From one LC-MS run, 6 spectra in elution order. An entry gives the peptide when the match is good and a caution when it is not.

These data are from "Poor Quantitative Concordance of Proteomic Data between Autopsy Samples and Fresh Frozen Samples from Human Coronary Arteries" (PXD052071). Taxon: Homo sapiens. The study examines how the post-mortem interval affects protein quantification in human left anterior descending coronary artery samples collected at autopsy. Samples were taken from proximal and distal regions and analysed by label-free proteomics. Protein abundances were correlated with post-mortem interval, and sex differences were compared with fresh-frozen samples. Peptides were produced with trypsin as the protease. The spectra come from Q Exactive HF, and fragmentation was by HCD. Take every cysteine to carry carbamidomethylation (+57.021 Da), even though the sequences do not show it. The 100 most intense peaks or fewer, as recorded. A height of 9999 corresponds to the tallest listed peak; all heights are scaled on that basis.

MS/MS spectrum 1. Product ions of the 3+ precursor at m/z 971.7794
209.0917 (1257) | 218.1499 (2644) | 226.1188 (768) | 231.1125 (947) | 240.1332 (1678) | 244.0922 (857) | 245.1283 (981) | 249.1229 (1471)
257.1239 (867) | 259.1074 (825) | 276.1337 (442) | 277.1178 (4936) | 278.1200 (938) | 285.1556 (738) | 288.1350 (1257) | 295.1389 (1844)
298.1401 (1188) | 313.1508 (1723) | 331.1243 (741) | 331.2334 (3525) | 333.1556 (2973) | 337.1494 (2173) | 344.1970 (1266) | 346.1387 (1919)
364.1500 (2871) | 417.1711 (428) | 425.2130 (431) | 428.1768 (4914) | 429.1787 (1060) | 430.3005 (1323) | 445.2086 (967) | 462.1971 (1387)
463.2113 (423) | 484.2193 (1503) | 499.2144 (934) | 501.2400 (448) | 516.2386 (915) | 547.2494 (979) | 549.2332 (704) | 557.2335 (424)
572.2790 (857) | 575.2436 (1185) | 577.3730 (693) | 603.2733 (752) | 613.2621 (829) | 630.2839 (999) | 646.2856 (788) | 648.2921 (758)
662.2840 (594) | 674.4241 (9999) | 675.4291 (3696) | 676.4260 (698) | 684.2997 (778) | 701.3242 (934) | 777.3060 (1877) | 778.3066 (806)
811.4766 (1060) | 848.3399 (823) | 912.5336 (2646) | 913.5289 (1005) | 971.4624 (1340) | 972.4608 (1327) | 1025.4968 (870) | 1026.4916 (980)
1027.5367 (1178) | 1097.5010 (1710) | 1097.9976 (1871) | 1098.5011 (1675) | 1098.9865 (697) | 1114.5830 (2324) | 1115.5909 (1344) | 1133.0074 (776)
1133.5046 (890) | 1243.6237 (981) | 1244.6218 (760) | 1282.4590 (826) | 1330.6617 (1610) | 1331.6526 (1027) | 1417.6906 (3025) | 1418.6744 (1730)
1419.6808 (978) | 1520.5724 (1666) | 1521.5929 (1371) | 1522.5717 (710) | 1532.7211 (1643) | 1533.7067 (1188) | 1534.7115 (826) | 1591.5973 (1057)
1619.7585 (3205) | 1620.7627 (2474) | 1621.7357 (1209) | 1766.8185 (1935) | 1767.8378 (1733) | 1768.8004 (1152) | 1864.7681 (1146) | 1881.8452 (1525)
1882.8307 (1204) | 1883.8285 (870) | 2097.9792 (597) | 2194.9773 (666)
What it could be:
* GQFESVAPSQN(deam)FSDSSESDTHPFVIAK picked at isotope +1 [probable, 85%]
Formula: C127H186N32O47
Calculated mass: 2911.3148 Da
Ion assignments:
674.42 → y(6)
277.12 → internal FE
428.18 → internal PSQN(deam)
675.43 → y(6) 13C
331.23 → y(3)
1619.76 → y(15)
1417.69 → y(13)
333.16 → b(3)
364.15 → internal FES
912.53 → y(8)
218.15 → y(2)
1620.76 → y(15) 13C
1114.58 → y(10)
1766.82 → y(16)
346.14 → internal FES-H2O
1098.00 → y(20)++ 13C
295.14 → internal PSQ-H2O
313.15 → internal PSQ
1097.50 → y(20)++
1098.50 → y(20)++ 13C2
1532.72 → y(14)
1330.66 → y(12)
1881.85 → y(17)
249.12 → internal FE-CO
462.20 → b(4)
1115.59 → y(10) 13C
430.30 → y(4)
344.20 → internal PFV
575.24 → internal PSQN(deam)F
1027.54 → y(9)
429.18 → internal PSQN(deam) 13C
811.48 → y(7)
913.53 → y(8) 13C
630.28 → b(6)-H2O
245.13 → internal PF
1243.62 → y(11)
278.12 → internal FE 13C
701.32 → b(7)-H2O
1133.50 → y(21)++ 13C
244.09 → internal QN(deam)
259.11 → internal FE-H2O
1133.01 → y(21)++
1244.62 → y(11) 13C
648.29 → b(6)
331.12 → internal SQN(deam)
549.23 → b(5)
577.37 → y(5)
276.13 → internal QF

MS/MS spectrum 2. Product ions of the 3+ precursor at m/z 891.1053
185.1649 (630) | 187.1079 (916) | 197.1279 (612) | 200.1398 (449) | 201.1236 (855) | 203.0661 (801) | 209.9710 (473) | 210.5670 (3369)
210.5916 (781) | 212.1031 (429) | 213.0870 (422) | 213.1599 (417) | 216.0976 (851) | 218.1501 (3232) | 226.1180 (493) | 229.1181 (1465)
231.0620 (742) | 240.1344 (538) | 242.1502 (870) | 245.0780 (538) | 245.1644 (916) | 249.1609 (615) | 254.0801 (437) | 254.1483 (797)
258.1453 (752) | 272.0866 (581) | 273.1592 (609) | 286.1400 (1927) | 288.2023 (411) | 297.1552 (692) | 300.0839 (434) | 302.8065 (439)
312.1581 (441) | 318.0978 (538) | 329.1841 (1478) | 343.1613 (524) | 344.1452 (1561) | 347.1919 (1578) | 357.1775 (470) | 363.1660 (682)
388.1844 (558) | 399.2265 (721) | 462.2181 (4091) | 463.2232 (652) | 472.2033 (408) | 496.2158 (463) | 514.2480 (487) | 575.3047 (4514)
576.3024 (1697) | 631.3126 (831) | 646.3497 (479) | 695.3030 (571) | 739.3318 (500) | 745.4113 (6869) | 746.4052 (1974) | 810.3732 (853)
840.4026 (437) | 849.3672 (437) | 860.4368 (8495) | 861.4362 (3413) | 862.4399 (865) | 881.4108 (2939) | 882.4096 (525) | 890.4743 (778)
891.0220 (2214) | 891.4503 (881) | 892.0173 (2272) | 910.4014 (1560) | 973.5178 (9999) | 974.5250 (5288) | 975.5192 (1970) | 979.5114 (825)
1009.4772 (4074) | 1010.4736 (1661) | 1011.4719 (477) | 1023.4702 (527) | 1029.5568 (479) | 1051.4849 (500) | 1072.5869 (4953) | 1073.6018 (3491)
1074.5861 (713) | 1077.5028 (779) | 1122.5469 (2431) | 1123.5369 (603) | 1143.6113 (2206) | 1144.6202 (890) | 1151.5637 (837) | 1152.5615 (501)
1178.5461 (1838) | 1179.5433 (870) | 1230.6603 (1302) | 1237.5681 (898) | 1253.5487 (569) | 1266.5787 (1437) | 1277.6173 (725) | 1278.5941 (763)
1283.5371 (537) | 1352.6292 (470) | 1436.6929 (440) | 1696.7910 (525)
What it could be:
* VSQAESHAAQLN(deam)DSSAVLDGILDEAK picked at isotope +2 [probable, 85%]
* VSQAESHAAQLNDSSAVLDGILDEAK picked at isotope +3 [unlikely, 5%]
Formula: C111H181N31O45
Calculated mass: 2668.2828 Da
Ion assignments, assuming the first:
973.52 → y(9)
860.44 → y(8)
745.41 → y(7)
974.53 → y(9) 13C
1072.59 → y(10)
575.30 → y(5)
462.22 → y(4)
1009.48 → b(10)
861.44 → y(8) 13C
218.15 → y(2)
881.41 → b(9)
1122.55 → b(11)
1143.61 → y(11)
286.14 → internal LDG
1010.47 → b(10) 13C
347.19 → y(3)
344.15 → internal LN(deam)D
329.18 → y(3)-H2O
229.12 → internal LN(deam)
1230.66 → y(12)
187.11 → b(2)
1237.57 → b(12)
1144.62 → y(11) 13C
242.15 → internal QL
862.44 → y(8) 13C2
201.12 → y(2)-NH3
810.37 → b(8)
216.10 → internal SQ
203.07 → internal DS
258.15 → internal SAV
231.06 → internal N(deam)D
399.23 → internal AVLD
297.16 → b(3)-H2O
463.22 → y(4) 13C
185.16 → internal VL-CO
240.13 → internal SAV-H2O
245.08 → internal DE
882.41 → b(9) 13C
1696.79 → b(17)
739.33 → b(7)
1011.47 → b(10) 13C2
1352.63 → b(13)
357.18 → internal QLN(deam)
200.14 → y(2)-H2O
213.16 → internal VL
472.20 → internal QLN(deam)D

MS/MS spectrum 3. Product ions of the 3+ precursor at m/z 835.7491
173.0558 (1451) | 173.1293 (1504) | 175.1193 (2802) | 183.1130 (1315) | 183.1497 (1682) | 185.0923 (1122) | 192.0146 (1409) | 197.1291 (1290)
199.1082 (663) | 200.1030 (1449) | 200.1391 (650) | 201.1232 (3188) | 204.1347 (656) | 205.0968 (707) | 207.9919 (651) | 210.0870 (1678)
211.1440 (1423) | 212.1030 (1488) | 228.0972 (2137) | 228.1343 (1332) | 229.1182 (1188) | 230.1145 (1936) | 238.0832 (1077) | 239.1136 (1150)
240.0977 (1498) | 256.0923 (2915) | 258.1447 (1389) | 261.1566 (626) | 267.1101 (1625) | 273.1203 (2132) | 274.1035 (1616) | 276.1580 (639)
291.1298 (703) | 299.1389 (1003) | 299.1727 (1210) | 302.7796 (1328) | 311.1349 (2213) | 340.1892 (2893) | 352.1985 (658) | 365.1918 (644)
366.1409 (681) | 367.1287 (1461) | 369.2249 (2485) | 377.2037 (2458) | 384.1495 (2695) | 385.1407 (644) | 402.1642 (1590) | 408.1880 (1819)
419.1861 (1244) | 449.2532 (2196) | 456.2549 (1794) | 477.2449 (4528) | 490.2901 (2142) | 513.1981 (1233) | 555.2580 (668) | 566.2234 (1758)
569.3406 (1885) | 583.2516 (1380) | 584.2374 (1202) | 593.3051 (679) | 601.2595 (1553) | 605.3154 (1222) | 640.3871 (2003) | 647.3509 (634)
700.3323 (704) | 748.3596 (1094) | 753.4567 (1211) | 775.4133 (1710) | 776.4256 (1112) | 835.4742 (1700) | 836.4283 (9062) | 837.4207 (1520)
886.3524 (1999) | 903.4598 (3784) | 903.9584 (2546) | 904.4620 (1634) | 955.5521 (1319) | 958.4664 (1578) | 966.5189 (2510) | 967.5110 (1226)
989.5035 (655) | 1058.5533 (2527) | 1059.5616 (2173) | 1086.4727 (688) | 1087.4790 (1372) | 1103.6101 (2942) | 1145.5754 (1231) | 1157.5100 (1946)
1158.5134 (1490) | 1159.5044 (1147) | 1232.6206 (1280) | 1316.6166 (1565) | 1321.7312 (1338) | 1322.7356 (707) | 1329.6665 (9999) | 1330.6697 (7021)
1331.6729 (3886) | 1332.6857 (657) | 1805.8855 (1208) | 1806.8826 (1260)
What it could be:
* DGTQQAVPLEHPSSPWGLN(deam)LTEK [confident, 99%]
Formula: C110H169N29O38
Calculated mass: 2504.2183 Da
Ion assignments:
1329.67 → y(12)
1330.67 → y(12) 13C
477.24 → internal PLEH
1331.67 → y(12) 13C2
903.46 → y(16)++
256.09 → b(3)-H2O
340.19 → internal PLE
384.15 → b(4)-H2O
903.96 → y(16)++ 13C
1058.55 → y(9)
377.20 → y(3)
1059.56 → y(9) 13C
490.29 → y(4)
775.41 → y(7)
904.46 → y(16)++ 13C2
274.10 → b(3)
402.16 → b(4)
601.26 → b(6)
173.06 → b(2)
258.14 → y(2)-H2O
583.25 → b(6)-H2O
1232.62 → y(11)
1806.88 → y(16) 13C
513.20 → b(5)-NH3
1145.58 → y(10)
605.32 → y(5)
299.17 → internal QAV
1805.89 → y(16)
584.24 → b(6)-NH3
700.33 → b(7)
555.26 → internal PSSPW
1332.69 → y(12) 13C3
385.14 → b(4)-NH3
276.16 → y(2)

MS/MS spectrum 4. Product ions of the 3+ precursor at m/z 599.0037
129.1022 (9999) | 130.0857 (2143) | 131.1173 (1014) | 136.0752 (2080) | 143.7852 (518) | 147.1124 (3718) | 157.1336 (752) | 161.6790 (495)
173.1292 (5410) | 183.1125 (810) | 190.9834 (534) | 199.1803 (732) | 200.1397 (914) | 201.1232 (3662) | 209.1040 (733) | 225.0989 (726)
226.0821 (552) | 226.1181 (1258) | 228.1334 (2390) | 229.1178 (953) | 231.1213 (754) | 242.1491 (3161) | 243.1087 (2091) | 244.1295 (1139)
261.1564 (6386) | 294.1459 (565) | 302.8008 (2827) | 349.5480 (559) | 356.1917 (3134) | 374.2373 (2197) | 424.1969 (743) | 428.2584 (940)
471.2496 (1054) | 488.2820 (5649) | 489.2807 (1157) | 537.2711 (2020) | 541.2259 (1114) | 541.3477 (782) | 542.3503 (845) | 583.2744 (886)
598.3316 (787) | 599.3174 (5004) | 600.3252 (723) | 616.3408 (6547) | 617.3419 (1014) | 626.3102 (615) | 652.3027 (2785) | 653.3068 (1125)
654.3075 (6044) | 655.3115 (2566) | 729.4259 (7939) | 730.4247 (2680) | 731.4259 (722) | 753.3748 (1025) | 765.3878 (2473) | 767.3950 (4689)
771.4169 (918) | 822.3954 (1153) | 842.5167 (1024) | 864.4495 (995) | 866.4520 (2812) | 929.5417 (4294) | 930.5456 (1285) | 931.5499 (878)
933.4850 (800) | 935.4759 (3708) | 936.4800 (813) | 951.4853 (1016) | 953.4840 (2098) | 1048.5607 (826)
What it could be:
* INN(deam)THALVSLLQNLNK picked at isotope +2 [possible, 55%]
* IN(deam)NTHALVSLLQNLNK picked at isotope +2 [unlikely, 30%]
Ion assignments, assuming the first:
129.10 → y(1)-H2O
729.43 → y(6)
616.34 → y(5)
261.16 → y(2)
654.31 → b(6) 13C2
488.28 → y(4)
173.13 → internal SL-CO
929.54 → y(8)
147.11 → y(1)
201.12 → internal SL
242.15 → internal LQ
356.19 → internal LQN
652.30 → b(6)
730.42 → y(6) 13C
655.31 → b(6) 13C3
765.39 → b(7)
228.13 → b(2)
374.24 → y(3)
130.09 → y(1)-NH3
243.11 → internal QN
930.55 → y(8) 13C
489.28 → y(4) 13C
244.13 → y(2)-NH3
653.31 → b(6) 13C
471.25 → y(4)-NH3
842.52 → y(7)
951.49 → b(9)
617.34 → y(5) 13C
864.45 → b(8)
200.14 → a(2)
931.55 → y(8) 13C2
183.11 → internal SL-H2O
933.49 → b(9)-H2O
598.33 → precursor+++
209.10 → internal HA
731.43 → y(6) 13C2

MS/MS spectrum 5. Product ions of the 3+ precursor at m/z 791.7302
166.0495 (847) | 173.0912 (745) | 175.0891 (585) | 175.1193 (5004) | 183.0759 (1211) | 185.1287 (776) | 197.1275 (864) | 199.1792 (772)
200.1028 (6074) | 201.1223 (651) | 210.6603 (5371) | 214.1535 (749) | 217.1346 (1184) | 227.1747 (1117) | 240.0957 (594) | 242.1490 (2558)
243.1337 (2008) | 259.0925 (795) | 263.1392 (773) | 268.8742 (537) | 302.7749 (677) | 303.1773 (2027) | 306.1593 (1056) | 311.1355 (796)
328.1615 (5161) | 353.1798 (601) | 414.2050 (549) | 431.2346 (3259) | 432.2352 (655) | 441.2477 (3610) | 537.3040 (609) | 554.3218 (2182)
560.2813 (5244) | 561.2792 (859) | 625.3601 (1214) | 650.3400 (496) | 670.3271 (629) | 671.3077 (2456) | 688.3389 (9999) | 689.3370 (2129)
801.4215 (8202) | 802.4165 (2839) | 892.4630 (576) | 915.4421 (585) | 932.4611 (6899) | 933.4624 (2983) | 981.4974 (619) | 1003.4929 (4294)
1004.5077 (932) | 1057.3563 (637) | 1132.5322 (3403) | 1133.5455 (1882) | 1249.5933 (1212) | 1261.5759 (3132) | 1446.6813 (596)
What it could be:
* AQQLLAN(deam)STALEEAMLQEQQR [likely, 75%]
* AQQLLANSTALEEAMLQEQQR picked at isotope +1 [unlikely, 15%]
Ion assignments, assuming the first:
688.34 → y(5)
801.42 → y(6)
932.46 → y(7)
200.10 → b(2)
560.28 → y(4)
328.16 → b(3)
175.12 → y(1)
1003.49 → y(8)
441.25 → b(4)
1132.53 → y(9)
431.23 → y(3)
1261.58 → y(10)
933.46 → y(7) 13C
242.15 → internal QL
671.31 → y(5)-NH3
554.32 → b(5)
689.34 → y(5) 13C
303.18 → y(2)
243.13 → internal LE
1133.55 → y(9) 13C
625.36 → b(6)
183.08 → b(2)-NH3
227.17 → internal LL
311.14 → b(3)-NH3
259.09 → internal EE
185.13 → internal LA
199.18 → internal LL-CO
214.15 → internal QL-CO
173.09 → internal TA
432.24 → y(3) 13C
670.33 → y(5)-H2O
981.50 → b(10)-H2O
537.30 → b(5)-NH3
915.44 → y(7)-NH3
414.21 → y(3)-NH3

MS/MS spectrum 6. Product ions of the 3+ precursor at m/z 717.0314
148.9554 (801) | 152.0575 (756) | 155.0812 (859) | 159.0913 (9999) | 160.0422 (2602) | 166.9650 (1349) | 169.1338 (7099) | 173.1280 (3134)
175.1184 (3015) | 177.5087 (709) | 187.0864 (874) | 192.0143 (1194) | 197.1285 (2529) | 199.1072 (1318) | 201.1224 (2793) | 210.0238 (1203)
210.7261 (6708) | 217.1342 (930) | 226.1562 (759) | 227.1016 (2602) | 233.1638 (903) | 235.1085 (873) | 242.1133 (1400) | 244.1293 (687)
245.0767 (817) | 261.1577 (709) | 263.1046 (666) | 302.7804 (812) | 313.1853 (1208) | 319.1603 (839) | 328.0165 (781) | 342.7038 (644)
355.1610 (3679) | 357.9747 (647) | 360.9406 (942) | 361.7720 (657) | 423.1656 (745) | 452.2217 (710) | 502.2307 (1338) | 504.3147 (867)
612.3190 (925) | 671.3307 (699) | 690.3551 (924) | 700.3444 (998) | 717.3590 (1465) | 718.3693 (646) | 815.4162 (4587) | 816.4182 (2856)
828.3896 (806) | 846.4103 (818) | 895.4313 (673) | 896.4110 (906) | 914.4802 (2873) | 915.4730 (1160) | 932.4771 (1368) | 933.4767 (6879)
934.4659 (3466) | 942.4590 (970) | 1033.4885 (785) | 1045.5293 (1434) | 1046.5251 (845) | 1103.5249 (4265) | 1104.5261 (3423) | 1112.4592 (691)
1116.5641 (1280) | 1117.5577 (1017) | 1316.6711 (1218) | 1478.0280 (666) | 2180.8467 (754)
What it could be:
* FLVHDSFWALPEQFLGN(deam)K [likely, 75%]
Ion assignments:
159.09 → W immonium
933.48 → y(8)
1103.52 → b(9)
355.16 → internal PEQ
1104.53 → b(9) 13C
502.23 → internal PEQF
612.32 → b(5)
690.36 → y(6)-NH3
233.16 → a(2)
319.16 → y(3)
846.41 → b(7)
828.39 → b(7)-H2O
261.16 → b(2)
244.13 → y(2)-H2O
895.43 → y(15)++